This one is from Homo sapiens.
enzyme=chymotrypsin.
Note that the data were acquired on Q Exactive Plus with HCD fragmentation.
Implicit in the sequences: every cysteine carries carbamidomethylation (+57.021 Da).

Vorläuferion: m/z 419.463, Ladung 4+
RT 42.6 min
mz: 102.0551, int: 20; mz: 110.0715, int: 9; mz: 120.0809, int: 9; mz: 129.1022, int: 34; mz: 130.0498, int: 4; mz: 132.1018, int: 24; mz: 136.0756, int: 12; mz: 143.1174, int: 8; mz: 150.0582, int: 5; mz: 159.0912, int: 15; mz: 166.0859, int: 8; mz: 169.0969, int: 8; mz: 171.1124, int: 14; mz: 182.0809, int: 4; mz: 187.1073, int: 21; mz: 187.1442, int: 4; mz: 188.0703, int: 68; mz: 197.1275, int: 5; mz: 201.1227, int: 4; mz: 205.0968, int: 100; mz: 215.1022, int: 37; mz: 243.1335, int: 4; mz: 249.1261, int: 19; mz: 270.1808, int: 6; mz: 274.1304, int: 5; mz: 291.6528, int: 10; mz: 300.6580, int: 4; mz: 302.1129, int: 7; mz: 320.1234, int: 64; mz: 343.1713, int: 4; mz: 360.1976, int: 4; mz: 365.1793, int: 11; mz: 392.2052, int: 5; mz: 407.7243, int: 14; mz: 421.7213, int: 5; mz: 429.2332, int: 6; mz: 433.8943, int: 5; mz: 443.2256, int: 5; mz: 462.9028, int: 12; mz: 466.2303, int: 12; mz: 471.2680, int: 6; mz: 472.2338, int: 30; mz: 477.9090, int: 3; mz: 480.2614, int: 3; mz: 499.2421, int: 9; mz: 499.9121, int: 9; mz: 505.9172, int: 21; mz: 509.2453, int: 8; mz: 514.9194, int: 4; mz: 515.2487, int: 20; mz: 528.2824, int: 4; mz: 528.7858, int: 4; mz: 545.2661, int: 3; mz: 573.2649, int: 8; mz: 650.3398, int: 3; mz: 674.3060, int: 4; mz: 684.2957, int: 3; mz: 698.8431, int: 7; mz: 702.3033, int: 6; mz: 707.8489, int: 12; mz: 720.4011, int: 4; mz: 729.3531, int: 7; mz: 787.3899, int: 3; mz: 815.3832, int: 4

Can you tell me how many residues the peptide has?
A total of 14 residues.

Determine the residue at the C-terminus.
That is leucine or isoleucine (L/I).

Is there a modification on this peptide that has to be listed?
No modifications to list.

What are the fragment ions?
m/z 132.1018: y1
m/z 343.1713: b3
m/z 471.2680: b4
m/z 300.6580: b5++
m/z 729.3531: b6
m/z 365.1793: b6++
m/z 421.7213: b7++
m/z 443.2256: b11+++
m/z 707.8489: b12++
m/z 472.2338: b12+++
m/z 515.2487: b13+++
m/z 243.1335: y2-H2O
m/z 815.3832: y7-H2O
m/z 291.6528: b5-H2O++
m/z 698.8431: b12-H2O++
m/z 102.0551: immonium E

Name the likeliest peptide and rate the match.
GREKEELEERASEL (confident)

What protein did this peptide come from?
F-box only protein 41 (FBXO41, Q8TF61), residues 259 to 272.

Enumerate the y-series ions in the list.
y1.

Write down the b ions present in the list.
b3, b4, b5, b6, b7, b11, b12 and b13.